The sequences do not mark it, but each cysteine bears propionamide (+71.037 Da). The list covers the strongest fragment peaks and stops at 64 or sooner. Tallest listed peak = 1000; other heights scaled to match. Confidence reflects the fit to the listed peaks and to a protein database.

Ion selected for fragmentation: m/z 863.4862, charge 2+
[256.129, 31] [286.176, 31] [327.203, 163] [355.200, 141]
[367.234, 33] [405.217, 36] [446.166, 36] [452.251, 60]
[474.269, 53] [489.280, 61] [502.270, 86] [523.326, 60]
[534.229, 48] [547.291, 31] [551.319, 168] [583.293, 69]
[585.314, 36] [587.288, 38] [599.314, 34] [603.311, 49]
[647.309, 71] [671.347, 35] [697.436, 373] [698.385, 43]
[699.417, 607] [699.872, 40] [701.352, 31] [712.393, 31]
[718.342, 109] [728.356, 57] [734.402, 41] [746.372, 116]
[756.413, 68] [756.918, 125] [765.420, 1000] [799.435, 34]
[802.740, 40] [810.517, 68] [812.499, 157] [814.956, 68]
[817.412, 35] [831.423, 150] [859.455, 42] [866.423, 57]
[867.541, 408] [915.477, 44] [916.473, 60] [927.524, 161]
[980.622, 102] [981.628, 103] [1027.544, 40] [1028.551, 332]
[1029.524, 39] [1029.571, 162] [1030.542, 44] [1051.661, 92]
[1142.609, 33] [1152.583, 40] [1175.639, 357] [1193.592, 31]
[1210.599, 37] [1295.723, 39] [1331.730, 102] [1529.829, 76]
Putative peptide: VLFADEALGLPLAQLR
Assignment confidence: good, 90%
Modified residues: none
Elemental formula: C80H132N20O22
Precursor mass error: -14.3 ppm
Share of listed intensity explained: 24%
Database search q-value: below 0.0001
From protein: Protein phosphatase 1 regulatory subunit 3F (PPP1R3F, Q6ZSY5)
Taxon: Homo sapiens
Explained peaks:
523.326 internal PLAQL
697.436 y6
728.356 b7-H2O
746.372 b7
810.517 y7
859.455 b8
867.541 y8
916.473 b9
980.622 y9
981.628 y9 13C
1029.571 b10
1051.661 y10
1295.723 y12

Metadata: The sample was sourced from Homo sapiens. Sample conditions: material: cerebral cortex; clinical group: chronic traumatic encephalopathy; extract: sarkosyl-insoluble fraction. Proteolysis: trypsin. For these measurements the instrument was timsTOF Pro.